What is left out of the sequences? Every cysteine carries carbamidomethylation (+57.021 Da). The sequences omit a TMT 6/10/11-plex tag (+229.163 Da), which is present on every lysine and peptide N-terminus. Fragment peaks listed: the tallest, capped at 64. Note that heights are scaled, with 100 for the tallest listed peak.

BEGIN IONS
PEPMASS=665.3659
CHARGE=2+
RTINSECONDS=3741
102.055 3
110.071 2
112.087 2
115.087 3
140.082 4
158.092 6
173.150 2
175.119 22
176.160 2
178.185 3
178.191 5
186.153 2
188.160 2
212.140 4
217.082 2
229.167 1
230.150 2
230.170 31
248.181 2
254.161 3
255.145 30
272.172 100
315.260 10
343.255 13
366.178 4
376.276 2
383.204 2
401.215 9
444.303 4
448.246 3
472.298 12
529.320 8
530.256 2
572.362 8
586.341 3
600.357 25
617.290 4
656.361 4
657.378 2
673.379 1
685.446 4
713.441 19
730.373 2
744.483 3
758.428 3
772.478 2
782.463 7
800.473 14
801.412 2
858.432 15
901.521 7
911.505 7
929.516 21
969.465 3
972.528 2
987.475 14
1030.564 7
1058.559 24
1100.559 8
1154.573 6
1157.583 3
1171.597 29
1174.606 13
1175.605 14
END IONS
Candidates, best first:
- LEGALSEEPR [firm, 99%]
Precursor error: +2.5 ppm
Cleavages seen: 9 of 9
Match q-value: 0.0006
Organism: Homo sapiens
Observed mass: 1328.717 Da
Residues the ladder does not order: none
Peak identities: imm(E) (102.055), imm(R-NH3) (112.087), y1-NH3 (158.092), y1 (175.119), int(SE) (217.082), cleaved tag (230.170), y2-H2O (254.161), y2-NH3 (255.145), y2 (272.172), a1 (315.260), b1 (343.255), y3-H2O (383.204), y3 (401.215), a2 (444.303), b2 (472.298), b3 (529.320), y4 (530.256), a4 (572.362), b4 (600.357), y5 (617.290), precursor-H2O 2+ (656.361), a5 (685.446), b5 (713.441), y6 (730.373), a6 (772.478), b6-H2O (782.463), b6 (800.473), y7 (801.412), y8 (858.432), a7 (901.521), b7-H2O (911.505), b7 (929.516), y9-H2O (969.465), y9 (987.475), a8 (1030.564), b8 (1058.559)

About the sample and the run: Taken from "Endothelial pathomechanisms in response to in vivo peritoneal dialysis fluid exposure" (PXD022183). The sample derives from Homo sapiens. The study examines how exposure to conventional glucose-based peritoneal dialysis fluid changes the proteome of peritoneal vascular endothelium. Omental arterioles were micro-dissected from biopsies of children on peritoneal dialysis and of age-matched controls with normal renal function, then compared by TMT multiplexed proteomics; a parallel in vitro endothelial cell model tested dialysis fluid with and without alanyl-glutamine. Protease for the digest: trypsin. Acquisition: HCD on Q Exactive.